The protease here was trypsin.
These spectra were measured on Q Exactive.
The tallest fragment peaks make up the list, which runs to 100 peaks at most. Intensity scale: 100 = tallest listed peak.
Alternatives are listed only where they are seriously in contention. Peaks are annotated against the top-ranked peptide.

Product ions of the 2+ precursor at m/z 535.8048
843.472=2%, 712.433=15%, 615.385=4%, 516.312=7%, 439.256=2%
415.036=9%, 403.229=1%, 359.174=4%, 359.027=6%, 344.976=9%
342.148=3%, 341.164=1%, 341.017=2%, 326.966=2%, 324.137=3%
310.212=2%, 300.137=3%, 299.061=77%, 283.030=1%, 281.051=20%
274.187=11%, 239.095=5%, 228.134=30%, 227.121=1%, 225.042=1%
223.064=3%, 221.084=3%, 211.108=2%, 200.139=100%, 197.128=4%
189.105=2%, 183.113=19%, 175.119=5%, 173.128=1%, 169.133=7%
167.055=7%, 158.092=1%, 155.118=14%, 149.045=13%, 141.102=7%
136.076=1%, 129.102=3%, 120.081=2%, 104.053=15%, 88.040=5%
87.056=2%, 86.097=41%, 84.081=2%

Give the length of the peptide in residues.
A total of 9 residues.

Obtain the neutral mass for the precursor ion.
Take the m/z, subtract 1.00728, multiply what remains by 2, and you get 1069.595 Da.

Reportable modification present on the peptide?
No, there is none to report.

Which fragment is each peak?
175.119 → y1+ +R
274.187 → y2+ +V
403.229 → y3+ +E
516.312 → y4+ +L
615.385 → y5+ +V
712.433 → y6+ +P
843.472 → y7+ +M
228.134 → b2+ +NI
359.174 → b3+ +M
158.092 → y1-NH3+
211.108 → b2-NH3+
341.164 → b3-H2O+
342.148 → b3-NH3+
87.056 → a1+
200.139 → a2+
169.133 → int. PV-CO
197.128 → int. PV
310.212 → int. PVL
439.256 → int. PVLE
86.097 → imm(L/I)
104.053 → imm(M)

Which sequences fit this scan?
NIMPVLEVR
Probability: 0.99

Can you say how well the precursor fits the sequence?
Theoretical m/z = 535.8050, thus error = -0.3 ppm.